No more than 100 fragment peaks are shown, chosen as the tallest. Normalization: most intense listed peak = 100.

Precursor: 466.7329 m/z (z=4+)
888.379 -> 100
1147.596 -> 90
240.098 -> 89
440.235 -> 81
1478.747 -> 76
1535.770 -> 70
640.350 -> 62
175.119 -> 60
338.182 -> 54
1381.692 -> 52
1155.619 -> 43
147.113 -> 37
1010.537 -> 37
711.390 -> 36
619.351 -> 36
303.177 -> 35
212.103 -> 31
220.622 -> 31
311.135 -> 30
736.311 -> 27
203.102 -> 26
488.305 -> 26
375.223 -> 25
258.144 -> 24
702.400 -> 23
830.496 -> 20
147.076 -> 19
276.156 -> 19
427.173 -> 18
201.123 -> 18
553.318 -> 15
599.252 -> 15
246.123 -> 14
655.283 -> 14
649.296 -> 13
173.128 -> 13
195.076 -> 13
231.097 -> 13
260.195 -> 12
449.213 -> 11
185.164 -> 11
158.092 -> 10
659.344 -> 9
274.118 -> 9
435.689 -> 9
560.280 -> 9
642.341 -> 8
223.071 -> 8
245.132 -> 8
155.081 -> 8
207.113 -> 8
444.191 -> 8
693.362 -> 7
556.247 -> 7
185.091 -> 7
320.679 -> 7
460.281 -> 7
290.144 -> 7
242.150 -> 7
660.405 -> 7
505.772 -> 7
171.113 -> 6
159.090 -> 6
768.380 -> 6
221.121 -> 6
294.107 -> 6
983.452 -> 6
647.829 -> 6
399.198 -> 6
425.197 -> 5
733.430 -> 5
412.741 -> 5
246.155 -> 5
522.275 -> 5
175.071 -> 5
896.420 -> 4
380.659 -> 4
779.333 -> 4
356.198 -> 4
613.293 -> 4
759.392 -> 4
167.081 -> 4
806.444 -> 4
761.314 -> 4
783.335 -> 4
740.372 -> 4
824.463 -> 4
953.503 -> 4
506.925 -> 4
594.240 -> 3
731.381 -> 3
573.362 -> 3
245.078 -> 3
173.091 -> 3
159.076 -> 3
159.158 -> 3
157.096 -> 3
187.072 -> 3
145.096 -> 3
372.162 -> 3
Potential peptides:
1. EQAGPSFHGEIASIHQR	0.99
PTMs: none; Share of listed intensity explained: 54%; Backbone bonds with an ion: 14 of 16; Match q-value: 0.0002; Protein: C-type lectin domain-containing protein (clec-79, Q20528); Protein positions: 139-155; Protein's organism: Caenorhabditis elegans; Neutral mass: 1862.902 Da; Residues whose order the peaks leave open: E1-A3
Peak annotations:
155.081 int GP
157.096 int PS-CO
158.092 y1-NH3
159.076 int AS
167.081 int PS-H2O
173.128 int SI-CO
175.119 y1
185.091 int PS
187.072 int GE
201.123 int SI
220.622 y3(2+)
221.121 y3(2+) iso1
240.098 b2-H2O
303.177 y2
311.135 b3-H2O
320.679 y5(2+)
338.182 int SIH
356.198 y6(2+)
412.741 y7(2+)
440.235 y3
505.772 y9(2+)
553.318 y4
640.350 y5
647.829 y11(2+)
655.283 int PSFHGE
711.390 y6
759.392 y14-H2O(2+)
768.380 y14(2+)
824.463 y7
953.503 y8
1010.537 y9
1147.596 y10
1381.692 y12
1478.747 y13
1535.770 y14

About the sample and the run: organism=Caenorhabditis elegans. Proteins were digested with trypsin. Tandem mass spectra were obtained on Q Exactive. The software merged each recognised isotope cluster into one peak at charge 1.